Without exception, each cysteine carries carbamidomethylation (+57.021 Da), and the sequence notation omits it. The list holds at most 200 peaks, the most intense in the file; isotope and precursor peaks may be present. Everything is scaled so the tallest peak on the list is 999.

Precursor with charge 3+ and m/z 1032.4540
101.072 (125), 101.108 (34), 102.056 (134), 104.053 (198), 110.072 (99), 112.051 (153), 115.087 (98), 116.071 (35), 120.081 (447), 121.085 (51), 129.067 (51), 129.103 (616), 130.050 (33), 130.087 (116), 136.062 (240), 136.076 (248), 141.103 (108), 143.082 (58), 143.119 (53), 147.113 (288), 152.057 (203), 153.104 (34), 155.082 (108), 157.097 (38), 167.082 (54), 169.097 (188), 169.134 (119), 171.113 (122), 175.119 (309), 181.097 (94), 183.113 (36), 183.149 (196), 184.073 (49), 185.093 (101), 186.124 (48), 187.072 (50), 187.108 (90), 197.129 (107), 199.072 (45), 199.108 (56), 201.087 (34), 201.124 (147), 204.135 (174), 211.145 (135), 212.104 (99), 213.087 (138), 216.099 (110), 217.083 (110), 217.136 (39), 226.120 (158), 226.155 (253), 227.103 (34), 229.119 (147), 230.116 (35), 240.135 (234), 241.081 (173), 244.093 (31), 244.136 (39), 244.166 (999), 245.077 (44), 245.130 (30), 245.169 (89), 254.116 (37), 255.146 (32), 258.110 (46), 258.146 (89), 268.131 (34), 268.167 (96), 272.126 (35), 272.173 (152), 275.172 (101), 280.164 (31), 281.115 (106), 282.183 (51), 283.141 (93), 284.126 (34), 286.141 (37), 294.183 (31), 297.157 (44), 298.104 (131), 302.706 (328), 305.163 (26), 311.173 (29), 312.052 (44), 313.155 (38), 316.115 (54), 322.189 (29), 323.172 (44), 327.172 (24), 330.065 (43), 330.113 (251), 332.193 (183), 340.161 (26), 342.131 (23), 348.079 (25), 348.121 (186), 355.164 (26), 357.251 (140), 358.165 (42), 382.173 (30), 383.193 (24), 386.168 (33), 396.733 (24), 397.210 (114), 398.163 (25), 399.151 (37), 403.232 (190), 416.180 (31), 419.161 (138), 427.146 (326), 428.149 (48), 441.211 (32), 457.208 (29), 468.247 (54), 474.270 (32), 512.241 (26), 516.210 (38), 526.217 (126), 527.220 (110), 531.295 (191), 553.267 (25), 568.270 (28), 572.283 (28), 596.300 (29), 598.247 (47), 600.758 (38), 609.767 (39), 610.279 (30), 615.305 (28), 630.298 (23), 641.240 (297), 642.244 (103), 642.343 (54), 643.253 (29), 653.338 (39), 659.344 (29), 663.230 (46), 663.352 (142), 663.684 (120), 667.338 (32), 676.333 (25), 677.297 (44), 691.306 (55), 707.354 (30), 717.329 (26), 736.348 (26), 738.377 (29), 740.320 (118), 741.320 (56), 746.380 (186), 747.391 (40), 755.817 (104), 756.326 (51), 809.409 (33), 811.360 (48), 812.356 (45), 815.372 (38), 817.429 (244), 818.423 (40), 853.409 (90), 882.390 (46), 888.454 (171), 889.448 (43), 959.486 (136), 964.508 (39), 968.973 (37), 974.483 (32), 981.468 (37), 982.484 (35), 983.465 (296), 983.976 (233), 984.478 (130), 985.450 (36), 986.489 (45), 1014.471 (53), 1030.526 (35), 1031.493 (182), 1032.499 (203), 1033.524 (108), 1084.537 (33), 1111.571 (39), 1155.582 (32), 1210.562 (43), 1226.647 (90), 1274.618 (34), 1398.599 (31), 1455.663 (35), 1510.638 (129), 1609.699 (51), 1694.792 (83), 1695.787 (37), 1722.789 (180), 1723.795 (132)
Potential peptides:
- DTMAPIGEAGAAADVAAS[Phospho]AADEAAAASQGAAGAGK	0.90
Molecular formula: C122H200N37O53PS | Calculated monoisotopic mass: 3094.3551 Da | Precursor error: -4.8 ppm | Share of listed intensity explained: 28% | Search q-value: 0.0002 | Taxon: Neurospora crassa | Neutral mass: 3094.340 Da | Residues whose order the peaks leave open: D1-T2, I6-E8, A9-A11, A12-A20, D21-E22
Peak assignments:
ion	m/z
imm. Q	101.072
imm. K	101.108
imm. E	102.056
imm. M	104.053
y1-18	129.103
y1-17	130.087
y1	147.113
y2-18	186.124
y2-17	187.108
b2-18	199.072
y2	204.135
internal AAS-18	212.104
b2	217.083
internal AAS	230.116
internal EAA-18	254.116
internal GEA	258.110
y3-17	258.146
internal PIG	268.167
internal EAA	272.126
y3	275.172
internal API	282.183
internal ADV	286.141
internal ADE-18	298.104
internal ADE	316.115
b3-18	330.113
y4	332.193
b3	348.121
internal PIGE	397.210
y5	403.232
b4	419.161
internal PIGEA	468.247
y6	474.270
b5	516.210
y7	531.295
y8	659.344
y9	746.380
b8	815.372
y10	817.429
y11	888.454
y12	959.486
b11	1014.471
y13	1030.526
y15	1274.618

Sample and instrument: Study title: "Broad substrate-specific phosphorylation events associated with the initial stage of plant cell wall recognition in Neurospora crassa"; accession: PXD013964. Sample species: Neurospora crassa. The protease used was trypsin. Instrument for these spectra: Q Exactive.